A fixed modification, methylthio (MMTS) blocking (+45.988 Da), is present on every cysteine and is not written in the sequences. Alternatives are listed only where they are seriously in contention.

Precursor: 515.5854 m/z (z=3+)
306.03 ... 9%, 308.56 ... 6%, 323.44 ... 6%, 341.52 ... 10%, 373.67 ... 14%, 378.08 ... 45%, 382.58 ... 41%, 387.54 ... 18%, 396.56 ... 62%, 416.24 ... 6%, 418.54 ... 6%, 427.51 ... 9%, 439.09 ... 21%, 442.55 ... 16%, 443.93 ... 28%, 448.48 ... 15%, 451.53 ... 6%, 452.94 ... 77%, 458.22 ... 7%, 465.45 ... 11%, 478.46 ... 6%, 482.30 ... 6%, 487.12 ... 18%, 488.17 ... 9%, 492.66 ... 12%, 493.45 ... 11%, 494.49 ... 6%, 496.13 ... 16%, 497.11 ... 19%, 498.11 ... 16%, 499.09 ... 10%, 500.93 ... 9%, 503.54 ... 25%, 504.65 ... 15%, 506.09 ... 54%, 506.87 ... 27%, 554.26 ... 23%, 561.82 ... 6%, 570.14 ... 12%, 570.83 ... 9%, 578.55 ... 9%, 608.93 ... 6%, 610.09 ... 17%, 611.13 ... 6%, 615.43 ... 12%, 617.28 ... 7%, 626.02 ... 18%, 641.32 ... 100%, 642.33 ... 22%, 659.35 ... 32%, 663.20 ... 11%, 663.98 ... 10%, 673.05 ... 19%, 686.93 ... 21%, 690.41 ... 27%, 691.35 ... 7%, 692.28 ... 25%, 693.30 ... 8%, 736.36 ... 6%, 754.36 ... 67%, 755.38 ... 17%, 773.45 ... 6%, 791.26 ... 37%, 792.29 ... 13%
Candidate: SPHSPDAVLSMEFK
Est. probability: 0.99
Modified residues: none; Precursor error: +0.2 ppm; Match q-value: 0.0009; Protein match: Hydroxysteroid dehydrogenase-like protein 2 (BEMITA_LOCUS8450, A0A9P0AFU0); Position in protein: 352-365; Measured neutral mass: 1543.734 Da
Ion assignments: 396.56 = b8²⁺ | 427.51 = y7²⁺ | 452.94 = b9²⁺ | 506.09 = b5 | 554.26 = y4 | 561.82 = b11²⁺ | 617.28 = b12-H2O²⁺ | 641.32 = y5 | 642.33 = y5+i | 692.28 = b7 | 693.30 = b7+i | 736.36 = y6-H2O | 754.36 = y6 | 755.38 = y6+i | 791.26 = b8 | 792.29 = b8+i

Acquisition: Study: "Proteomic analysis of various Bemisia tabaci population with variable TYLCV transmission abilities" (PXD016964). The biological source of the sample is Bemisia tabaci. Experimental condition: material: whole adult insects; medium: cotton seedlings. Cleaved with trypsin. For these measurements the instrument was LTQ Orbitrap Velos. Fragment tolerance: 0.5 m/z.